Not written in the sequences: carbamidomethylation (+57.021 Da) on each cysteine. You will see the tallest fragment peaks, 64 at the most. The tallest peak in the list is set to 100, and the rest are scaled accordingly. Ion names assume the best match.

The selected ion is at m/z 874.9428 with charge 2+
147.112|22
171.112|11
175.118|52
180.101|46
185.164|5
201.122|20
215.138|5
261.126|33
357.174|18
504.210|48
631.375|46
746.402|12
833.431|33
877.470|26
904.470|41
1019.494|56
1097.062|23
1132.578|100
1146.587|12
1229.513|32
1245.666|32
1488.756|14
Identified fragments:
y12 1132.578
y11 1019.494
b4 504.210
y7 631.375
y10 904.470
y9 833.431
b2 261.126
y13 1245.666
y1 147.112
internal NEI 357.174
y15 1488.756
y8 746.402
internal GL 171.112
Rank 1: LM[+15.9949]NEILDASN[+0.9840]GLGASVK
Chance of being right: 98%
PTMs: oxidation on M2 and deamidation on N10; Elemental formula: C73H125N19O28S; Mass error: +2.8 ppm; Bond coverage: 9 of 16; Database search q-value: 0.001; Precursor neutral mass: 1747.871 Da; Stretches of unproven order: L1-M2, N3-E4, G11-V16

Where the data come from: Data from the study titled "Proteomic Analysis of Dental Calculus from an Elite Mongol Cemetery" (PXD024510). Conditions of this sample: organism: Homo sapiens; material: dental calculus (archaeological); extract: SP3 protein extraction, trypsin digest. Proteolytic enzyme: trypsin. The data come from Q Exactive.